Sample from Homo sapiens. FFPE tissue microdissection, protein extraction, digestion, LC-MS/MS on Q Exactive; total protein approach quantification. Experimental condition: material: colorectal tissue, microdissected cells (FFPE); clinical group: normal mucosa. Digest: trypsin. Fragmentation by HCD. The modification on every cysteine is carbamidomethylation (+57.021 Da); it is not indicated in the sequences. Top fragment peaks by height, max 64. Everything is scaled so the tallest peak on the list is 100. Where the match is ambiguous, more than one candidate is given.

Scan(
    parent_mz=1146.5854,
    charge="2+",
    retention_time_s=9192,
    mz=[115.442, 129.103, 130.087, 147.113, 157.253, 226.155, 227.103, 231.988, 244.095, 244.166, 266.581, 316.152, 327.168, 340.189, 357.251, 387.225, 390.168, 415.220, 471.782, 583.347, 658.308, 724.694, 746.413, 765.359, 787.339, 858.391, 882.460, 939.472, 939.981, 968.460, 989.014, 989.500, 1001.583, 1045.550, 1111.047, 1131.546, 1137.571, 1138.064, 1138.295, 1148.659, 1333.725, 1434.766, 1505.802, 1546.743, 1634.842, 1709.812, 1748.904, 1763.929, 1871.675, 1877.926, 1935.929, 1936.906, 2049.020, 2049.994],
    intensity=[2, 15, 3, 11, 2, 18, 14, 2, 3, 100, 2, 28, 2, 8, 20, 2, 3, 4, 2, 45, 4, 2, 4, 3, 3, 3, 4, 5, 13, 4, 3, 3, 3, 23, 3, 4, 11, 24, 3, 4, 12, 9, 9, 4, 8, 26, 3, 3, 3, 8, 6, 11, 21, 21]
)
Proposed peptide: SDLVNEEATGQFRVYPELPK (prob. 99%)
Formula: C102H158N26O34 | Precursor mass error: +5.6 ppm | Matched intensity: 86% | Observed mass: 2291.156 Da
Explained peaks: 129.103: y1-H2O; 130.087: y1-NH3; 147.113: y1; 226.155: y2-H2O; 227.103: int. PE; 244.095: int. NE; 244.166: y2; 316.152: b3; 340.189: int. PEL; 357.251: y3; 387.225: a4; 390.168: int. YPE; 415.220: b4; 583.347: y5; 658.308: b6; 746.413: y6; 765.359: b14-NH3++; 787.339: b7; 858.391: b8; 882.460: y15++; 939.472: y16++; 968.460: b17++; 989.014: y17++; 1001.583: y8; 1045.550: y18++; 1137.571: p-H2O++; 1138.064: p-NH3++; 1148.659: y9; 1333.725: y11; 1434.766: y12; 1505.802: y13; 1546.743: b14; 1634.842: y14; 1709.812: b15; 1763.929: y15; 1877.926: y16; 1935.929: b17; 2049.020: b18